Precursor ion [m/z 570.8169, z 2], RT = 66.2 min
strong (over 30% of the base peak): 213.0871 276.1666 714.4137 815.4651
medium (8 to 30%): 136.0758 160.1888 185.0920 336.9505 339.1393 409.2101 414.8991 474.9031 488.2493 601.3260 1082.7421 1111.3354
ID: DPLTILPDTR
How sure: 99%
Monoisotopic mass: 1139.6186 Da | Precursor error: +0.5 ppm | Bonds covered: 6 of 9 | Precursor neutral mass: 1139.619 Da
Peak labels: a2 = 185.0920, b2 = 213.0871, y2 = 276.1666, b4-H2O = 409.2101, y4 = 488.2493, y5 = 601.3260, y6 = 714.4137, y7 = 815.4651

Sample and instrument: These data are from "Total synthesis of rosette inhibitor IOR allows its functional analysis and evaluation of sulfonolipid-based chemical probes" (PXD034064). Peptides were generated by digestion with trypsin.